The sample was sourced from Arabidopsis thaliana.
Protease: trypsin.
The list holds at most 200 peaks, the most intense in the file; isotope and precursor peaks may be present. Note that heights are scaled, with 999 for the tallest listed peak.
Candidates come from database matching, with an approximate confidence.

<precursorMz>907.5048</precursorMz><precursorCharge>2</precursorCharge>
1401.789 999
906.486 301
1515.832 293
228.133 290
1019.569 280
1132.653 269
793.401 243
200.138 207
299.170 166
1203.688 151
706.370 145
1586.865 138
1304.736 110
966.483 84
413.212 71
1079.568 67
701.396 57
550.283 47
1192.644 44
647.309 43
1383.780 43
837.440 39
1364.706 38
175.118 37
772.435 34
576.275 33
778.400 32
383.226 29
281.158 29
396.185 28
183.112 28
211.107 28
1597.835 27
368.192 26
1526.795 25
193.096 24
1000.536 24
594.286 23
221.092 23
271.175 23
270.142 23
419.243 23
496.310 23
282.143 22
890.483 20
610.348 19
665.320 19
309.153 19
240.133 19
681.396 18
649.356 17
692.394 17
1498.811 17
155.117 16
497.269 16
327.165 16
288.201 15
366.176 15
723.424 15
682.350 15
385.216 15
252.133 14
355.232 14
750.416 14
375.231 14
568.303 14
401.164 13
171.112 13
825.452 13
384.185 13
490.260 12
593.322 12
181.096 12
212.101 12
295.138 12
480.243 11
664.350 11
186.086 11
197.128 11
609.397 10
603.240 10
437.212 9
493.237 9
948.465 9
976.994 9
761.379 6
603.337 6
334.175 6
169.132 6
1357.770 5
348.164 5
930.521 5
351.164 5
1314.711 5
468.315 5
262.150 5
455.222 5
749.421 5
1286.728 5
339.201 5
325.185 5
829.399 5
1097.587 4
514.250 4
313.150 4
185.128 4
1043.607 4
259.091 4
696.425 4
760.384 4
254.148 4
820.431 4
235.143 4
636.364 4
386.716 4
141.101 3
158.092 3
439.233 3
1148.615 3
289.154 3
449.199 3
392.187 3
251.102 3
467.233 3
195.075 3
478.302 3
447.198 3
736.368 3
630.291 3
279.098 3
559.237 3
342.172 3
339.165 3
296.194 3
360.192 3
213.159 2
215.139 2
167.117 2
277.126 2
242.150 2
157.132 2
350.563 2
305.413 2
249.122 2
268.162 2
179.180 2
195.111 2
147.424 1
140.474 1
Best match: NLANPTALLLSGVMMLR 99%
Calculated monoisotopic mass: 1812.9954 Da
Precursor error: -0.2 ppm
Intensity explained: 74%
Bond coverage: 14 of 16
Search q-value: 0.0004
Ions assigned: 157.132 [internal LA-CO], 158.092 [y1-NH3], 175.118 [y1], 185.128 [internal LA], 186.086 [internal AN], 200.138 [a2], 211.107 [b2-NH3], 212.101 [internal NP], 228.133 [b2], 252.133 [internal PTA-H2O], 270.142 [internal PTA], 271.175 [a3], 281.158 [b3-H2O], 282.143 [b3-NH3], 288.201 [y2], 295.138 [internal NPT-H2O], 299.170 [b3], 313.150 [internal NPT], 383.226 [internal PTAL], 384.185 [internal ANPT], 385.216 [a4], 396.185 [b4-NH3], 413.212 [b4], 419.243 [y3], 493.237 [b5-NH3], 496.310 [internal PTALL], 550.283 [y4], 594.286 [b6-NH3], 609.397 [internal PTALLL], 649.356 [y5], 665.320 [b7-NH3], 682.350 [b7], 692.394 [y13-H2O^2], 701.396 [y13^2], 706.370 [y6], 749.421 [y14-H2O^2], 778.400 [b8-NH3], 793.401 [y7], 1019.569 [y9], 1132.653 [y10], 1148.615 [b12-NH3], 1203.688 [y11], 1286.728 [y12-H2O], 1304.736 [y12], 1383.780 [y13-H2O], 1401.789 [y13], 1498.811 [y14-NH3], 1515.832 [y14], 1526.795 [b15], 1586.865 [y15]